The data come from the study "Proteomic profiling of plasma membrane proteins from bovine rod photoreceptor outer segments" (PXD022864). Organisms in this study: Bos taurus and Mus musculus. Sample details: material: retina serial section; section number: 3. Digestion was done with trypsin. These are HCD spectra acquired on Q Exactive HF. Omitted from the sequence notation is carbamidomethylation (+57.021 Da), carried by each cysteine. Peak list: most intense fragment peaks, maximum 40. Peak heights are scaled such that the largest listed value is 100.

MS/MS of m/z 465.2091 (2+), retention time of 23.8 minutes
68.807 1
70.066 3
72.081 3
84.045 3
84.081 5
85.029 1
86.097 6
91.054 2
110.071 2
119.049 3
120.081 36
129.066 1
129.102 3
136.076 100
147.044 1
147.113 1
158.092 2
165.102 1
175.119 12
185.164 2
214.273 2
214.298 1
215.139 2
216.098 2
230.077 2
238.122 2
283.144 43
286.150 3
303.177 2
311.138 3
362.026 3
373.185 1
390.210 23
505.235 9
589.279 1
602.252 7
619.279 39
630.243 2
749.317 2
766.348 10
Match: YFNENSR
Estimated confidence: 95%
Modifications: none
Molecular formula: C40H56N12O14
Theoretical neutral mass: 928.4039 Da
Mass error: -0.3 ppm
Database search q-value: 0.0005
Observed mass: 928.404 Da
Residues the ladder does not order: E4-S6
Peak annotations:
84.045  E-18 immonium
120.081  F immonium
136.076  Y immonium
158.092  y1-17
175.119  y1
283.144  a2
311.138  b2
505.235  y4
602.252  y5-17
619.279  y5
749.317  y6-17
766.348  y6